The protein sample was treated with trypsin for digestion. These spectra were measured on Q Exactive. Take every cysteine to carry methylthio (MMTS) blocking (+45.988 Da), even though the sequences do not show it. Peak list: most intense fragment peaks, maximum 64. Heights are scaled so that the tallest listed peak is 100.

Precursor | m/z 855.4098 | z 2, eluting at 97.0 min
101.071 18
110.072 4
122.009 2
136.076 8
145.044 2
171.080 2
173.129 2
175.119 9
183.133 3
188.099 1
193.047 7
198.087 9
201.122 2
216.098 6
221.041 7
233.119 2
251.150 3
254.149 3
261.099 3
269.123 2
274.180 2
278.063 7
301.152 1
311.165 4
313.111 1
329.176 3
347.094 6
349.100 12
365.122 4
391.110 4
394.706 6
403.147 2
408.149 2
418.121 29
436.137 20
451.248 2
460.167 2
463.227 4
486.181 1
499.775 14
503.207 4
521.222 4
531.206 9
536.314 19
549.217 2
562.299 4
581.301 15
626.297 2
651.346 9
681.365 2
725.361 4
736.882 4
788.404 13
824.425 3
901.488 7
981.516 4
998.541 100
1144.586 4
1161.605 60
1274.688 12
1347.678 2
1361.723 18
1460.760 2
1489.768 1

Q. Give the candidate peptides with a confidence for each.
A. ACQSIYPLHDVYVR
Conf.: confident

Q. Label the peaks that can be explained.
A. 175.119 [y1], 536.314 [y4], 651.346 [y5], 788.404 [y6], 901.488 [y7], 451.248 [y7++], 998.541 [y8], 499.775 [y8++], 1161.605 [y9], 581.301 [y9++], 1274.688 [y10], 1361.723 [y11], 681.365 [y11++], 1489.768 [y12], 221.041 [b2], 349.100 [b3], 436.137 [b4], 549.217 [b5], 981.516 [y8-NH3], 1144.586 [y9-NH3], 736.882 [y12-NH3++], 418.121 [b4-H2O], 531.206 [b5-H2O], 193.047 [a2], 521.222 [a5], 173.129 [int SI-CO], 198.087 [int QS-H2O], 201.122 [int SI], 216.098 [int QS], 251.150 [int LH], 278.063 [int CQ], 463.227 [int PLHD], 562.299 [int PLHDV], 725.361 [int PLHDVY], 101.071 [imm. Q], 110.072 [imm. H], 136.076 [imm. Y]

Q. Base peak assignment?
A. m/z 998.541 is y8: the last 8 residues (PLHDVYVR), charge 1+.

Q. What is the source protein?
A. Small ribosomal subunit protein eS1 (RPS3A, A0A8V0XXX0), residues 200 to 213.